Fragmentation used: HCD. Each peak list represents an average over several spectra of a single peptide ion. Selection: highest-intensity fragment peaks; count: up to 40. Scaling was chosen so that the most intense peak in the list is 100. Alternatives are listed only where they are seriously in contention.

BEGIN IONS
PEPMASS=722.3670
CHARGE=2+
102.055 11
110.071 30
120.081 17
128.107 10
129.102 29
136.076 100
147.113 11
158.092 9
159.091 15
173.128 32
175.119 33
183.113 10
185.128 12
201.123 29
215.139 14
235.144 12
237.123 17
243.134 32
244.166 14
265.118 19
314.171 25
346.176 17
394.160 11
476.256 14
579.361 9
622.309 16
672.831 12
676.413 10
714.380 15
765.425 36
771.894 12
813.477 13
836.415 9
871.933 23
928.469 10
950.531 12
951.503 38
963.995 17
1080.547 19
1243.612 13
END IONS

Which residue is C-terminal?
The residue is arginine (R).

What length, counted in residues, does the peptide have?
A total of 11 residues.

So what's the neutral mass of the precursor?
Multiplying (m/z − 1.00728) by 2 gives a neutral mass of 1442.719 Da.

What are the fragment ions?
175.119 = y1 +R | 579.361 = y4 +YLK | 765.425 = y6 +GE | 951.503 = y7 +W | 476.256 = y7^2+ | 1080.547 = y8 +E | 1243.612 = y9 +Y | 622.309 = y9^2+ | 672.831 = y10^2+ +T | 201.123 = b2 +VT | 158.092 = y1-17 | 183.113 = b2-18 | 346.176 = b3-18 | 173.128 = a2 | 237.123 = int. TY-28 | 265.118 = int. TY | 394.160 = int. TYE | 102.055 = immonium E | 136.076 = immonium Y | 159.091 = immonium W

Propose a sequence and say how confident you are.
VTYEWGEYLKR, very strong

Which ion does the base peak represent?
The m/z 136.076 peak is immonium Y, meaning the immonium ion of tyrosine.

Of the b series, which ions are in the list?
b2.